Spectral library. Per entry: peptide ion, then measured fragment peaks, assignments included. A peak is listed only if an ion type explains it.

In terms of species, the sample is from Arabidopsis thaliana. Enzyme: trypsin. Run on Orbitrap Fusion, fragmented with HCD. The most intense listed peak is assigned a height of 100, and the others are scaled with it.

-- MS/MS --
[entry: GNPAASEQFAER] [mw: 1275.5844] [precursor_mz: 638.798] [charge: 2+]
937.4396 / 100 <y8+>; 866.4020 / 84 <y7+>; 1008.4758 / 52 <y9+>; 553.2689 / 51 <y10++>; 169.0969 / 38 <int. PA>
650.3281 / 25 <y5+>; 1105.5258 / 23 <y10+>; 141.1020 / 23 <int. PA-CO>; 240.1342 / 21 <int. PAA>; 779.3713 / 18 <y6+>
175.1188 / 16 <y1+>; 522.2675 / 15 <y4+>; 394.1711 / 13 <b5-NH3+>; 323.1352 / 13 <b4-NH3+>; 172.0712 / 12 <b2+>
269.1244 / 12 <b3+>; 375.2004 / 9 <y3+>; 544.2645 / 7 <y10-H2O++>; 252.0974 / 7 <b3-NH3+>; 155.0450 / 5 <b2-NH3+>
919.4177 / 5 <y8-H2O+>; 849.3722 / 4 <y7-NH3+>; 990.4629 / 4 <y9-H2O+>; 304.1613 / 3 <y2+>; 1087.5076 / 3 <y10-H2O+>
212.1027 / 3 <int. NP>; 241.1297 / 3 <a3+>
Confidence: 99%

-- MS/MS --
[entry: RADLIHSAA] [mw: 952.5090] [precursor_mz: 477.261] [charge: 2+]
110.0707 / 100 <imm. H>; 569.3391 / 54 <b5+>; 456.2557 / 20 <b4+>; 353.7023 / 19 <b6++>; 343.1716 / 14 <b3+>
397.2184 / 10 <b7++>; 388.2145 / 10 <b7-H2O++>; 541.3447 / 9 <a5+>; 86.0959 / 7 <imm. L/I>; 367.1721 / 6 <y4-H2O+>
385.1823 / 6 <y4+>; 706.3983 / 4 <b6+>; 248.1208 / 4 <y3+>; 161.0912 / 3 <y2+>
Confidence: 99%

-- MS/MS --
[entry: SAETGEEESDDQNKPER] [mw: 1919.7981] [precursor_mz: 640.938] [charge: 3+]
131.0813 / 100 <a2+>; 401.2148 / 97 <y3+>; 159.0762 / 92 <b2+>; 288.1193 / 33 <b3+>; 873.3660 / 28 <y15-NH3++>
187.0712 / 26 <int. GE>; 766.8250 / 23 <y13++>; 175.1188 / 20 <y1+>; 1088.4913 / 20 <y9+>; 544.7526 / 19 <y9++>
673.7949 / 18 <y11++>; 213.0870 / 17 <int. ET-H2O>; 771.4102 / 17 <y6+>; 609.2747 / 15 <y10++>; 817.3492 / 15 <y14++>
887.4375 / 15 <y7+ isotope>; 886.4370 / 14 <y7+>; 529.3091 / 14 <y4+>; 231.0976 / 13 <int. ET>; 1002.4636 / 13 <y8+ isotope>
643.3512 / 12 <y5+>; 259.0924 / 11 <int. EE>; 1001.4625 / 11 <y8+>
Confidence: 99%

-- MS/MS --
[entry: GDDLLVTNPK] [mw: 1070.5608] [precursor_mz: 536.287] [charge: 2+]
671.4054 / 100 <y6+>; 558.3224 / 99 <y5+>; 288.0821 / 83 <b3+>; 244.1649 / 59 <y2+>; 459.2546 / 45 <y4+>
86.0960 / 32 <imm. L/I>; 173.0552 / 24 <b2+>; 373.1712 / 24 <a4+>; 401.1659 / 23 <b4+>; 358.2079 / 19 <y3+>
201.1230 / 16 <int. VT>; 784.4892 / 12 <y7+>; 229.1181 / 10 <int. DL>; 341.1816 / 10 <y3-NH3+>; 486.2545 / 10 <a5+>
216.0972 / 9 <int. TN>; 899.5165 / 9 <y8+>; 226.1543 / 8 <y2-H2O+>; 145.0604 / 8 <a2+>; 514.2501 / 7 <b5+>
199.1804 / 7 <int. LL-CO>; 270.0714 / 7 <b3-H2O+>; 383.1563 / 7 <b4-H2O+>; 129.1019 / 6 <y1-H2O+>; 147.1123 / 6 <y1+>
342.2008 / 6 <int. DLL>; 227.1749 / 5 <int. LL>; 442.2299 / 5 <y4-NH3+>; 213.1593 / 5 <int. LV>; 231.0601 / 4 <int. DD>
183.1125 / 4 <int. VT-H2O>
Confidence: 99%

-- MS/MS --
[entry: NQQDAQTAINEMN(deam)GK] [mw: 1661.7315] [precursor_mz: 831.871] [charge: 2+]
693.2917 / 100 <y6+>; 243.1087 / 86 <b2+>; 978.4532 / 80 <y9+>; 877.4108 / 74 <y8+>; 319.1620 / 70 <y3+>
226.0815 / 69 <b2-NH3+>; 204.1339 / 67 <y2+>; 1292.5797 / 50 <y12+>; 1177.5692 / 50 <y11+>; 579.2440 / 47 <y5+>
806.3737 / 42 <y7+>; 450.2004 / 42 <y4+>; 486.1963 / 25 <b4+>; 129.1017 / 16 <y1-H2O+>
Confidence: 99%